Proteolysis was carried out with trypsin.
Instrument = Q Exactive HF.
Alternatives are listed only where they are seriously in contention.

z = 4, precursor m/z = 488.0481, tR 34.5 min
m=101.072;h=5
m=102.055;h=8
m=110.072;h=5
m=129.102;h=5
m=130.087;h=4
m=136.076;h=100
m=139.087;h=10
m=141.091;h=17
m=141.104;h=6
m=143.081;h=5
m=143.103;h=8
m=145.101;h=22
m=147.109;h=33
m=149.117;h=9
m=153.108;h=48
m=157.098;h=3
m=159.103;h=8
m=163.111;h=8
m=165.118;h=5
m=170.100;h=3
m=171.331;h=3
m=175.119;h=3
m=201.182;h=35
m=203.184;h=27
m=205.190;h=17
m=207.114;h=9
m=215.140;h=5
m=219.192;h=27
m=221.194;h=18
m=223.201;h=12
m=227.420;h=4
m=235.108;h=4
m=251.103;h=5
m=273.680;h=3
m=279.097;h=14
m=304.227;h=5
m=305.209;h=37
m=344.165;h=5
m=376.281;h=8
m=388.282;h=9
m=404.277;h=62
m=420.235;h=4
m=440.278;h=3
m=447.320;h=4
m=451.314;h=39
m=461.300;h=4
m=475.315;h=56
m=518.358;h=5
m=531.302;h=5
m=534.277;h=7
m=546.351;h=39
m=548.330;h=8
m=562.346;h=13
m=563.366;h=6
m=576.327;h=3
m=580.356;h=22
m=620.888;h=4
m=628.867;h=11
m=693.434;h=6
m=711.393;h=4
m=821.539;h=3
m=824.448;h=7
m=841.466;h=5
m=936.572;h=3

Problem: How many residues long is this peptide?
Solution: The peptide has 9 residues.

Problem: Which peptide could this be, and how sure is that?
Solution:
* [+304.2054]-VAAYDK[+304.2054]LEK[+304.2054] | almost certain

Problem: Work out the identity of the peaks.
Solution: 102.055 -> E immonium, 136.076 -> Y immonium, 143.081 -> int AA, 235.108 -> int AY, 279.097 -> int YD, 305.209 -> whole tag, 376.281 -> a1, 404.277 -> b1, 447.320 -> a2, 451.314 -> y1, 475.315 -> b2, 518.358 -> a3, 546.351 -> b3, 548.330 -> int DK[+304.2054], 562.346 -> y2-18, 563.366 -> y4^2, 580.356 -> y2, 620.888 -> y5^2, 628.867 -> b6^2, 693.434 -> y3, 711.393 -> int YDK[+304.2054], 824.448 -> b5

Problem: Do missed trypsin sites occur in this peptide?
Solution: Missed after K6; count 1.

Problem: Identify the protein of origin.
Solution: Myosin-9 (A0A8C2N6Z5), residues 1492 to 1500; the same sequence is also encoded elsewhere (other genes: 6).

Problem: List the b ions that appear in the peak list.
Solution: b1, b2, b3, b5 and b6.

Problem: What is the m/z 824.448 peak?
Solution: The m/z 824.448 peak is b5, meaning the first 5 residues (VAAYD), charge 1+.